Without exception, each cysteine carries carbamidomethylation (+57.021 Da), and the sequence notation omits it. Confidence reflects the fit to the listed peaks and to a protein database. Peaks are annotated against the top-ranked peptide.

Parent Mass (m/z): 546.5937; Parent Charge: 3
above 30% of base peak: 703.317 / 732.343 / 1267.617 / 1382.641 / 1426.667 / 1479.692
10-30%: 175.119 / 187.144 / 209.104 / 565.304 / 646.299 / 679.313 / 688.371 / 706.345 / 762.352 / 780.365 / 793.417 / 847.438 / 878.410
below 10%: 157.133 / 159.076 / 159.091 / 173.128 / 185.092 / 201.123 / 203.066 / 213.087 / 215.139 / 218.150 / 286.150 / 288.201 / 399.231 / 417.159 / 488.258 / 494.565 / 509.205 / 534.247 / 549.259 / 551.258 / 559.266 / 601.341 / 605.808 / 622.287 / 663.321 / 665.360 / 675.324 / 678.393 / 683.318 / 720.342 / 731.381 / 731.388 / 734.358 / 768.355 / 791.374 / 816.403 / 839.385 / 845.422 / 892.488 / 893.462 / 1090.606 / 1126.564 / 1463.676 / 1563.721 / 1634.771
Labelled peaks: none made
Candidate sequences: unidentified

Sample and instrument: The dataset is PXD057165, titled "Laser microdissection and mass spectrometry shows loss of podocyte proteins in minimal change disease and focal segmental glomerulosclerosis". The origin of the sample is Homo sapiens. Experimental condition: material: kidney glomeruli (laser-microdissected, FFPE biopsy); clinical group: membranous nephropathy. Enzyme: trypsin. Tandem mass spectra were obtained on Q Exactive.